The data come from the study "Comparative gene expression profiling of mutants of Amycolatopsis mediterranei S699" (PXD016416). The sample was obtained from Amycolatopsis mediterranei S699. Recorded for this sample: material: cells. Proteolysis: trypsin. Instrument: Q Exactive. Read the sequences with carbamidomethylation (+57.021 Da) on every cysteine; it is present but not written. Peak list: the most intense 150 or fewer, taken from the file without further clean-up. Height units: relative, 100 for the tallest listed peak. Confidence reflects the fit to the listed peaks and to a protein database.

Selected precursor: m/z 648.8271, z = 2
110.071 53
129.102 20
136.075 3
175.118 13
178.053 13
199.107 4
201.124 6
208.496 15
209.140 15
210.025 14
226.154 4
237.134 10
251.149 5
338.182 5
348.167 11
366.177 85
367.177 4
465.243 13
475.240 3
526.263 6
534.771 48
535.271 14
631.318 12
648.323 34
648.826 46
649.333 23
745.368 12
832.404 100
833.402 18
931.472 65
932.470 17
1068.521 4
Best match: DLHVSNGVHYR (confidence 99%)
Modifications: none; Chemical formula: C56H85N19O17; Precursor mass error: +2.0 ppm; Explained intensity: 83%; Cleavages seen: 7 of 10; Source protein: Ferredoxin reductase (RAM_09290, A0A9R0U778); Location: 195-205; Protein's organism: Amycolatopsis mediterranei
Matched peaks: 175.118 y1 | 338.182 y2 | 475.240 y3 | 745.368 y6 | 832.404 y7 | 931.472 y8 | 1068.521 y9 | 534.771 y9(2+) | 366.177 b3 | 465.243 b4 | 348.167 b3-18 | 201.124 a2 | 648.826 precursor(2+) | 209.140 int HV-28 | 237.134 int HV | 251.149 int LH | 110.071 imm(H) | 136.075 imm(Y) | 367.177 b3 iso1 | 535.271 y9(2+) iso1 | 649.333 precursor(2+) iso1 | 833.402 y7 iso1 | 932.470 y8 iso1